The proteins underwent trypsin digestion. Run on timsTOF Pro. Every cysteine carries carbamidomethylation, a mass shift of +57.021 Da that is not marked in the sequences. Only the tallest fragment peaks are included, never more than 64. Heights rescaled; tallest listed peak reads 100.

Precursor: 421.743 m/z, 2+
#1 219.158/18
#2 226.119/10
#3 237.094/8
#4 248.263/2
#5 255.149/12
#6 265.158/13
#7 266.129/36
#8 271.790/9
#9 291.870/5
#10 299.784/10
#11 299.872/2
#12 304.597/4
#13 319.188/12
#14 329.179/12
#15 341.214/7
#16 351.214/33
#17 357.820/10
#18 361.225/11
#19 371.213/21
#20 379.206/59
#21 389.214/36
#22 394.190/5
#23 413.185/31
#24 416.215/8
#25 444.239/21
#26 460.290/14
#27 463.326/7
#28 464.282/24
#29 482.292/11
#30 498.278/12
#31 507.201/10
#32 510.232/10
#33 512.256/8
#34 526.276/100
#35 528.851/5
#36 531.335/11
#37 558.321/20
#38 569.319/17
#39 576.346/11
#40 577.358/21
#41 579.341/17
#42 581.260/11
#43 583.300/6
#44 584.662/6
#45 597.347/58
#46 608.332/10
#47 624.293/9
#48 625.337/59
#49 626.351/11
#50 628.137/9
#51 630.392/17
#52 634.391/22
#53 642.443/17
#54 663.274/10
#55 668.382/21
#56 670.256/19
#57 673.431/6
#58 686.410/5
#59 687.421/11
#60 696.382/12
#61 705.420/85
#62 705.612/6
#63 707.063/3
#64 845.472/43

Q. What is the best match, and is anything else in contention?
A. HGALFVAK
Assignment confidence: 0.95
Also possible: none

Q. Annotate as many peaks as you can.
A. 464.282 [y4], 577.358 [y5], 705.420 [y7], 266.129 [b3], 379.206 [b4], 526.276 [b5], 625.337 [b6], 696.382 [b7], 351.214 [a4], 498.278 [a5], 597.347 [a6], 668.382 [a7], 389.214 [internal GALF]